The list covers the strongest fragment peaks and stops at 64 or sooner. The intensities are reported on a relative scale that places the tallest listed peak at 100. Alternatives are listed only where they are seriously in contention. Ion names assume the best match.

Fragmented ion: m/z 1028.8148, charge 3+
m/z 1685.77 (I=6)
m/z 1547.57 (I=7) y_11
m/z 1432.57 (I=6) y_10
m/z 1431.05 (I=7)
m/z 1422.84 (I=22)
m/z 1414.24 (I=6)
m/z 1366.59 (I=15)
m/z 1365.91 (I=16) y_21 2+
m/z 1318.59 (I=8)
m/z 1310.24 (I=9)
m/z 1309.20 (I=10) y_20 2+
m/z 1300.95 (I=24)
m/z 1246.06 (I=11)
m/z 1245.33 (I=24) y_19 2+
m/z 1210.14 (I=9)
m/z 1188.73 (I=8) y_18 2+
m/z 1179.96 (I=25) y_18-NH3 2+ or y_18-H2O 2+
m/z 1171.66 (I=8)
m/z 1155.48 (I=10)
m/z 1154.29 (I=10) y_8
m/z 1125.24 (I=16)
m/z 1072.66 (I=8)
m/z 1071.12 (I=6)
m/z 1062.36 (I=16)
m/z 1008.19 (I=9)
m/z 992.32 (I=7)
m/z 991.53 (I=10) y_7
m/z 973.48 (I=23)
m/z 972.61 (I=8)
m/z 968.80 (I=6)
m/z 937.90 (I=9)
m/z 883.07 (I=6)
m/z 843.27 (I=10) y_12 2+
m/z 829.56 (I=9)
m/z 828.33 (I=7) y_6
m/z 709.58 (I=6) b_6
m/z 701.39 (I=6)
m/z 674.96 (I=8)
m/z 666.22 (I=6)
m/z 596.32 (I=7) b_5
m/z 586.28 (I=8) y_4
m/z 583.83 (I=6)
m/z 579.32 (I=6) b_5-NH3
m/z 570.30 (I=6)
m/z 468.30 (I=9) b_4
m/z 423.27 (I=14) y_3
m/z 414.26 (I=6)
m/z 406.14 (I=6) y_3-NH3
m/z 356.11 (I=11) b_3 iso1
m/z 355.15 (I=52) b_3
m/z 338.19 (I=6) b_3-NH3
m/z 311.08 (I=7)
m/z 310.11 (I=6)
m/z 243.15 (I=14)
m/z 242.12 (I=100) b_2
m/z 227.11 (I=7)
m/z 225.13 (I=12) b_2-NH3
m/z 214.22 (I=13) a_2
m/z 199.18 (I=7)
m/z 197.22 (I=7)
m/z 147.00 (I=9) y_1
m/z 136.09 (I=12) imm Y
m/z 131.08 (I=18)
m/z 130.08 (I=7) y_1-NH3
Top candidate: IQLLQLQSTDPYHDDYYYQNYFEK (secure)
Mods: none
Formula: C143H198N32O45
Mass error: +1.2 ppm
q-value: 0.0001

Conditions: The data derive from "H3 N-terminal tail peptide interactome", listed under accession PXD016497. The analysed material came from Xenopus laevis. The proteins had been digested by trypsin. Tandem mass spectra were obtained on Orbitrap Fusion by means of HCD fragmentation. Low-resolution MS/MS; allow 0.5 m/z on fragment masses.